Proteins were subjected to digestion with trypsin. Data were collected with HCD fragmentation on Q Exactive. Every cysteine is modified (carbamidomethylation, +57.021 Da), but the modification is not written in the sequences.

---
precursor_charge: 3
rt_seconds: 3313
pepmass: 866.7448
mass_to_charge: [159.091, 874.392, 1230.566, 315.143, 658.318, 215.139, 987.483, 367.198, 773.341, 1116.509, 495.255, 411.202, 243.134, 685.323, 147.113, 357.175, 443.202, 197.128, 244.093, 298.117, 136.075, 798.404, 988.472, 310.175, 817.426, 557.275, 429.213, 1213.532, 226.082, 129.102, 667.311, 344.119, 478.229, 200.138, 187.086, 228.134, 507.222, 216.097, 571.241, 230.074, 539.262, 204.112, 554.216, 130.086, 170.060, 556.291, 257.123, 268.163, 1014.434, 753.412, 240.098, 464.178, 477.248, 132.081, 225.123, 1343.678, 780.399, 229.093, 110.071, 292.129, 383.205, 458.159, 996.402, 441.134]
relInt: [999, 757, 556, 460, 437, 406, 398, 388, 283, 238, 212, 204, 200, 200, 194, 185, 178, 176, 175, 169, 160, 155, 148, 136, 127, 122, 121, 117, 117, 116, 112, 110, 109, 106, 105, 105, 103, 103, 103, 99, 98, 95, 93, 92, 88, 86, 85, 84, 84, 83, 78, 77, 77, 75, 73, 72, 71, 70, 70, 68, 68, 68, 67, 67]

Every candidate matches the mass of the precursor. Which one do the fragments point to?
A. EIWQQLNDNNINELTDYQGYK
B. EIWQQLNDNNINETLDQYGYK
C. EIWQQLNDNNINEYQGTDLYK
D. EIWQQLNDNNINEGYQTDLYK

A, sequence EIWQQLNDNNINELTDYQGYK. Matched b and y ion counts: 15 for A, 13 for B, 10 for C and 10 for D.

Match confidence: 0.99
Peak annotations: 147.113 is y1, 310.175 is y2, 367.198 is y3, 495.255 is y4, 658.318 is y5, 773.341 is y6, 874.392 is y7, 987.483 is y8, 1116.509 is y9, 1230.566 is y10, 243.134 is b2, 429.213 is b3, 557.275 is b4, 685.323 is b5, 798.404 is b6, 129.102 is y1-H2O, 130.086 is y1-NH3, 477.248 is y4-H2O, 478.229 is y4-NH3, 1213.532 is y10-NH3, 225.123 is b2-H2O, 411.202 is b3-H2O, 539.262 is b4-H2O, 667.311 is b5-H2O, 780.399 is b6-H2O, 215.139 is a2, 200.138 is internal LN-CO, 216.097 is internal NE-CO, 226.082 is internal NE-H2O, 228.134 is internal LN, 229.093 is internal NN, 244.093 is internal NE, 257.123 is internal QQ, 292.129 is internal YQ, 315.143 is internal WQ, 344.119 is internal NDN, 357.175 is internal INE, 443.202 is internal WQQ, 458.159 is internal NDNN, 464.178 is internal DYQG, 556.291 is internal IWQQ, 136.075 is imm Y, 159.091 is imm W